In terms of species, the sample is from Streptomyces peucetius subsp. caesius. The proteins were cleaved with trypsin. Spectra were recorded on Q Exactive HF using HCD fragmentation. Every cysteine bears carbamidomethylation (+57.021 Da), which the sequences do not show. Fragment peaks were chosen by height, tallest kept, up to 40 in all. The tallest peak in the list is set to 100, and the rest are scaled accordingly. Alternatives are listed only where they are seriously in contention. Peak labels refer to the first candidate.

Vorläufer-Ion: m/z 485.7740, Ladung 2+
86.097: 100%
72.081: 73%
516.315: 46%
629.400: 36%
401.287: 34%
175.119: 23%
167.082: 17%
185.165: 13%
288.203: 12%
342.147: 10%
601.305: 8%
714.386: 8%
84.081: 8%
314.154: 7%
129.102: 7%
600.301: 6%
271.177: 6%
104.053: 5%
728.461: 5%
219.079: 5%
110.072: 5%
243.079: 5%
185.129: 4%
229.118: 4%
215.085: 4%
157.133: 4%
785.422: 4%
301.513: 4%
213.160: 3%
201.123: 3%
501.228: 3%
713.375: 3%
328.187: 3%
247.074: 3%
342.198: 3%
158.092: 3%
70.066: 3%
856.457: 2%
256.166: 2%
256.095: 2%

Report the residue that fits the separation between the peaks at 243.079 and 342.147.
The separation is 99.068, consistent with valine (V) at residue mass 99.068.

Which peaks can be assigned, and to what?
175.119 -> y1 +R | 288.203 -> y2 +L | 401.287 -> y3 +L | 516.315 -> y4 +D | 629.400 -> y5 +L | 728.461 -> y6 +V | 243.079 -> b2 +(pyro)-QM | 342.147 -> b3 +V | 158.092 -> y1-17 | 271.177 -> y2-17 | 215.085 -> a2 | 314.154 -> a3 | 185.165 -> internal VL-28 | 201.123 -> internal LD-28 | 213.160 -> internal VL | 229.118 -> internal LD | 328.187 -> internal VLD | 72.081 -> imm V | 86.097 -> imm L/I | 104.053 -> imm M

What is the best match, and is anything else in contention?
(pyro)-QMVLDLLR (firm, 99%)

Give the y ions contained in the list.
y1, y2, y3, y4, y5 and y6.